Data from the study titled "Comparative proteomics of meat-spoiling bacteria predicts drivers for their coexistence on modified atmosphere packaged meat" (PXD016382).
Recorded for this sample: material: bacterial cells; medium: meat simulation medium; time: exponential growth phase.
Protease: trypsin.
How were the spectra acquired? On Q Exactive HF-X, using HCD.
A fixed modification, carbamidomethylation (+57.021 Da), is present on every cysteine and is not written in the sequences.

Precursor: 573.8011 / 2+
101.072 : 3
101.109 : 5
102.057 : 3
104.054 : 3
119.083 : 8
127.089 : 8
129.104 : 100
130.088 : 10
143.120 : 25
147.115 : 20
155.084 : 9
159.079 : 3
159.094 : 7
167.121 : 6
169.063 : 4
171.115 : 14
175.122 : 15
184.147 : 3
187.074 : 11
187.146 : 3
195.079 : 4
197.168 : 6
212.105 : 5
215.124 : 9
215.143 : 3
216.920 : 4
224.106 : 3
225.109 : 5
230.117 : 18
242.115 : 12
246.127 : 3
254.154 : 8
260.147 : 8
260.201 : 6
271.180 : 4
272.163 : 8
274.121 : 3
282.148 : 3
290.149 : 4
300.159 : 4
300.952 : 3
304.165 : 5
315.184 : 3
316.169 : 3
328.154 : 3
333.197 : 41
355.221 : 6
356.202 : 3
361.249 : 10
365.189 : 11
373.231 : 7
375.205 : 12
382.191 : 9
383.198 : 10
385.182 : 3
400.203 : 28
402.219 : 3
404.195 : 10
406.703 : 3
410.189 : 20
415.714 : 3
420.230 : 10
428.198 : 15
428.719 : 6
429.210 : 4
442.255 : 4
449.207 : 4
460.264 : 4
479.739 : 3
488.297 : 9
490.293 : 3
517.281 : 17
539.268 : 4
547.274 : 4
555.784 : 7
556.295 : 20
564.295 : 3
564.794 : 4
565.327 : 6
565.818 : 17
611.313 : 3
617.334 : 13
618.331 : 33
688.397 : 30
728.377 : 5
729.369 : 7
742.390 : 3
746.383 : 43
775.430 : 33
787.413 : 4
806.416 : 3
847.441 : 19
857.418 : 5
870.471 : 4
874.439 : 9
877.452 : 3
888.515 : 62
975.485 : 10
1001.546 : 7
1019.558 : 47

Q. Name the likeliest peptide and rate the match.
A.
  EGLTQTINDR: very high

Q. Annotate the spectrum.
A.
- 746.383: y6
- 618.331: y5
- 847.441: y7
- 517.281: y4
- 175.122: y1
- 365.189: y6-NH3++
- 187.074: b2
- 404.195: y3
- 383.198: b4-H2O
- 272.163: a3
- 729.369: y6-NH3
- 728.377: y6-H2O
- 169.063: b2-H2O
- 564.794: precursor-H2O++
- 300.159: b3
- 290.149: y2
- 282.148: b3-H2O
- 101.072: Q immonium
- 415.714: y7-NH3++
- 159.079: a2
- 102.057: a1
Probably mixed in: KMLSPTETLK (2+, m/z 574.33): y1 147.115, b2 260.147, y2 260.201, y3 361.249, b3 373.231, b4 460.264, y4 490.293, y6 688.397, y7 775.430, b7 787.413, y8 888.515, b9 1001.546, y9 1019.558